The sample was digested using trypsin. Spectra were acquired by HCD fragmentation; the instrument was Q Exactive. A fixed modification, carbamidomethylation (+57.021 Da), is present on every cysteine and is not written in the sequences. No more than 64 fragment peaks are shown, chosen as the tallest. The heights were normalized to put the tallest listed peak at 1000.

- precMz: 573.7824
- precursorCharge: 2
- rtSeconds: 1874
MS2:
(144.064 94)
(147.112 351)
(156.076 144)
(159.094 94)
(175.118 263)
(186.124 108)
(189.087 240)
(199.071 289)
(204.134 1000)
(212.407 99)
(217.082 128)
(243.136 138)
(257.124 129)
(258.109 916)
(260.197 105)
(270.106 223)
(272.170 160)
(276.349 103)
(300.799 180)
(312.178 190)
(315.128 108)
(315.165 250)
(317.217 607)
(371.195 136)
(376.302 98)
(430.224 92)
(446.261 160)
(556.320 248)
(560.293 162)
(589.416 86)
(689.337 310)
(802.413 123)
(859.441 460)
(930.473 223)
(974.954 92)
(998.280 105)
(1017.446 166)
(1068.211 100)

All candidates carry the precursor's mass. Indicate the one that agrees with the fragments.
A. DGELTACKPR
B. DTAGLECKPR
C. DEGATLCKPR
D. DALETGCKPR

Final answer: B, DTAGLECKPR. Looking at matched b and y ions, we get 3 for A, 9 for B, 3 for C and 3 for D.

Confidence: 99%
Ions assigned: 859.441 = y7, 689.337 = y5, 199.071 = b2-H2O, 175.118 = y1, 189.087 = a2, 930.473 = y8, 270.106 = b3-H2O, 560.293 = y4, 272.170 = y2, 217.082 = b2, 802.413 = y6, 430.224 = y7^2